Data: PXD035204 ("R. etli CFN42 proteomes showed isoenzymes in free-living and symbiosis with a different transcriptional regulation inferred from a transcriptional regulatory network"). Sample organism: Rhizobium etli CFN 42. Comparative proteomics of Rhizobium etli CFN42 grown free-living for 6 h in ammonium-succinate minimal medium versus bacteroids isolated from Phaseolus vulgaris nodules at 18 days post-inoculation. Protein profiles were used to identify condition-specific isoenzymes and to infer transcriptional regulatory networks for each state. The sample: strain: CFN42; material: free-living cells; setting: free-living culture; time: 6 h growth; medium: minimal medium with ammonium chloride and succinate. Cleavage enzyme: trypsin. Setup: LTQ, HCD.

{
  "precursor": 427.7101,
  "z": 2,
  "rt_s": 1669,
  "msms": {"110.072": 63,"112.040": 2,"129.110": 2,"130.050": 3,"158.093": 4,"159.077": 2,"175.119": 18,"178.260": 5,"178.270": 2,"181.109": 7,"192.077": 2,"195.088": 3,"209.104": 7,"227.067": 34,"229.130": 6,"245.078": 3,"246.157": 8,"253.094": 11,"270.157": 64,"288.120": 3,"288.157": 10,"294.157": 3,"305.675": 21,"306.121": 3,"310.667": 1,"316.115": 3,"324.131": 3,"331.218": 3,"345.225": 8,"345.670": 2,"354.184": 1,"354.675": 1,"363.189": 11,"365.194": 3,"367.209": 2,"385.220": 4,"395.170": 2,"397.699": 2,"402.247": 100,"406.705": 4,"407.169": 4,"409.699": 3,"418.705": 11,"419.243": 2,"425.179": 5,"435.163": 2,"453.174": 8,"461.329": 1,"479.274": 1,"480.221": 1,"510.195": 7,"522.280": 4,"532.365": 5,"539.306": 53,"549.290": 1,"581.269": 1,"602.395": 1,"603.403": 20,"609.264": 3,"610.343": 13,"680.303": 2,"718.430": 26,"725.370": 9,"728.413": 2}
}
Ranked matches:
* (ac)-SDAHGVAR (0.99)
Mods: acetylation on the N-terminus; Chemical formula: C34H55N13O13; Matched intensity: 80%; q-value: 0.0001; Source protein: UPF0335 protein RHE_CH03546 (RHE_CH03546, Q2K4D4); Residues: 2-9; Species: Rhizobium etli
Identified fragments: 110.072 immonium H, 130.050 b1, 158.093 y1-NH3, 175.119 y1, 181.109 int(AH-CO), 195.088 int(HG), 209.104 int(AH), 227.067 b2-H2O, 229.130 y2-NH3, 245.078 b2, 246.157 y2, 270.157 y5++, 288.120 a3, 294.157 int(HGV), 305.675 y6++, 316.115 b3, 324.131 int(DAH), 345.225 y3, 354.184 y7-H2O++, 354.675 y7-NH3++, 363.189 y7++, 365.194 int(AHGV), 385.220 y4-NH3, 402.247 y4, 418.705 parent-H2O++, 425.179 a4, 435.163 b4-H2O, 453.174 b4, 510.195 b5, 522.280 y5-NH3, 539.306 y5, 581.269 a6, 609.264 b6, 610.343 y6, 680.303 b7, 725.370 y7